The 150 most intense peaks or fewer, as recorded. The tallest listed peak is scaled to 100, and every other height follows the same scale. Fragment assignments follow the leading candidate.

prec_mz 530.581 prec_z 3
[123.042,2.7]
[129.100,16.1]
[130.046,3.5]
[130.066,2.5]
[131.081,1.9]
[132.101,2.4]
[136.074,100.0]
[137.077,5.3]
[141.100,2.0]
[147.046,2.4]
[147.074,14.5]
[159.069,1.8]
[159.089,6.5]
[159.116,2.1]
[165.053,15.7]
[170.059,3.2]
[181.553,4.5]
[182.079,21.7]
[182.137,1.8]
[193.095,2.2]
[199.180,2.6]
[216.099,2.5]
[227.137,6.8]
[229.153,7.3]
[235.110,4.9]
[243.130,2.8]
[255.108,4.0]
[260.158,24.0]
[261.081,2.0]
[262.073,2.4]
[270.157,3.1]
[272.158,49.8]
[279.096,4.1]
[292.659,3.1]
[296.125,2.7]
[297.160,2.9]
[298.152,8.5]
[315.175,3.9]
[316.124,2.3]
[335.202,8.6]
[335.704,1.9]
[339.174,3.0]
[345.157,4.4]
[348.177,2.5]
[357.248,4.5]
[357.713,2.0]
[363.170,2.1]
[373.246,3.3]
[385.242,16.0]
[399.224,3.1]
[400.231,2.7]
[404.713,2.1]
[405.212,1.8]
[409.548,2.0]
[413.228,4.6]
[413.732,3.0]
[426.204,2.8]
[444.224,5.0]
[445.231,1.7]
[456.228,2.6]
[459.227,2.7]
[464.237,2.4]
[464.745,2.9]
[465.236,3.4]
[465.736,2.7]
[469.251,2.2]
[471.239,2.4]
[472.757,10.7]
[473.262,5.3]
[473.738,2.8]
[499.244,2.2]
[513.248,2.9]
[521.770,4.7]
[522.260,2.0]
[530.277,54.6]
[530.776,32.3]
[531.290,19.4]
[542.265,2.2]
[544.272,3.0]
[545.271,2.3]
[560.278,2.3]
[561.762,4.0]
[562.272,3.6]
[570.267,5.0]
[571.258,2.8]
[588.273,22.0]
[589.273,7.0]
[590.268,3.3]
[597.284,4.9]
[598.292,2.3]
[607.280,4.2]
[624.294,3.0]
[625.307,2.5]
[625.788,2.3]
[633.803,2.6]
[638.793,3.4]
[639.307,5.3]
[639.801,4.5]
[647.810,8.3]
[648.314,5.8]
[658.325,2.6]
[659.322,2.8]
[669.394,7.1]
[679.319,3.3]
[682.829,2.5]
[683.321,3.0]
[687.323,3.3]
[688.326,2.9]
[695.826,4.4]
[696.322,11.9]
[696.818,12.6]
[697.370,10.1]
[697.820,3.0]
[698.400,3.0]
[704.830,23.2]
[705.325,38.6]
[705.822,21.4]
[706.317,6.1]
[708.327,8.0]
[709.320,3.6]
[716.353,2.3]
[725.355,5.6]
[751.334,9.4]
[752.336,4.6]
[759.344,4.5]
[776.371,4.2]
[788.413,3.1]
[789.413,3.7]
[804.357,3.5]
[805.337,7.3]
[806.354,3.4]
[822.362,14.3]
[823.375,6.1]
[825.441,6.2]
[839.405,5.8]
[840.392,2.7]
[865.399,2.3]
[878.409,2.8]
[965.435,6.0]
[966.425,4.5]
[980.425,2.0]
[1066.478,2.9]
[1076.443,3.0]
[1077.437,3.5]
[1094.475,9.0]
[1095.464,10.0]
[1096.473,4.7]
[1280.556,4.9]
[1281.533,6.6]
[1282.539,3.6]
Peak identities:
y1 +Y: 182.079
y2 +N: 296.125
y5 +RAT: 624.294
y6 +T: 725.355
y7 +N: 839.405
b2 +KW: 315.175
b3 +E: 444.224
b5 +SG: 588.273
b6 +Y: 751.334
b8 +NT: 966.425
b9++ +R: 561.762
b10++ +A: 597.284
b11++ +T: 647.810
b12++ +N: 704.830
y2-NH3: 279.096
y5-NH3: 607.280
y6-NH3: 708.327
y7-NH3: 822.362
b2-NH3: 298.152
b3-H2O: 426.204
b4-H2O: 513.248
b5-H2O: 570.267
b5-NH3: 571.258
b11-H2O++: 638.793
b11-NH3++: 639.307
b12-H2O++: 695.826
b12-NH3++: 696.322
a5: 560.278
Imm-Y: 136.074
Imm-W: 159.089
Imm-Y isotope: 137.077
b3 isotope: 445.231
b5 isotope: 589.273
b11++ isotope: 648.314
b12-NH3++ isotope: 696.818
b12++ isotope: 705.325
b12++ 2nd isotope: 705.822
b12++ 3rd isotope: 706.317
b6 isotope: 752.336
Sequence: KWESGYNTRATNY
How sure: 99%
Modifications: none
Elemental formula: C70H100N20O23
Cleavages seen: 10 of 12
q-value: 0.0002
Species: Homo sapiens
Precursor neutral mass: 1588.721 Da

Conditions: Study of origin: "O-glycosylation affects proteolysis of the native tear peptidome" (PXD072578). The sample was prepared from Homo sapiens. Sample details: material: tear fluid; extract: endogenous peptides (10 kDa filtrate). The experiment did not involve protease digestion of the sample. These are HCD spectra acquired on Orbitrap Eclipse.